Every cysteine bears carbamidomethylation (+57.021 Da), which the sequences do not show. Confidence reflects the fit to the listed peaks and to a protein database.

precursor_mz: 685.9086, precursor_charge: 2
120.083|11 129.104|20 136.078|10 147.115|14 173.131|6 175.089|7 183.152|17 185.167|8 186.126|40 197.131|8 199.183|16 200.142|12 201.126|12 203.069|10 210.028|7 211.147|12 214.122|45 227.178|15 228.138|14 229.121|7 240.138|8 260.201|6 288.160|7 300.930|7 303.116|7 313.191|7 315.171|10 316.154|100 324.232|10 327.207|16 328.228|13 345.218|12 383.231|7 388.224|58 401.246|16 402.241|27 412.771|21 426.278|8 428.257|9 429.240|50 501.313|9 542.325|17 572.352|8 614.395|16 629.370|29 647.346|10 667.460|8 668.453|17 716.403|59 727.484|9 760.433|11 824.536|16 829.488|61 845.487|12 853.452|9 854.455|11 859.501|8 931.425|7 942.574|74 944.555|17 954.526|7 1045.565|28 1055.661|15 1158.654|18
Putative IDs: {"SDLIILSGGLGPTK": "99%"}
Mods: none | Molecular formula: C61H107N15O20 | Mass error: +15.3 ppm | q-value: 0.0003 | Taxon: Carnobacterium maltaromaticum | Observed mass: 1369.803 Da | Order not fixed by the main ion series: S1-D2, G9-L10, P12-T13
Fragment assignments:
ion	m/z
b3	316.154
y10	942.574
y9	829.488
y8	716.403
b4	429.240
y7	629.370
y4	402.241
y1-18	129.104
b5	542.325
a4	401.246
LI-28 internal	199.183
y3-18	327.207
LI internal	227.178
y11	1055.661
GGL internal	228.138
y1	147.115
y3	345.218
LS internal	201.126
b2	203.069
LSGG internal	315.171
y6	572.352
DL internal	229.121
a3	288.160
LS-28 internal	173.131
Looks chimeric with: NVIGEVLSNEGLK (2+), giving b2 214.122, y2 260.201, y6 647.346, y7 760.433, y8 859.501, y10 1045.565, y11 1158.654

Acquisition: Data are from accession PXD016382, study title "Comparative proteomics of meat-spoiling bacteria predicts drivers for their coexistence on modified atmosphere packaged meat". Digestion protease: trypsin. The spectra come from Q Exactive HF-X, and fragmentation was by HCD.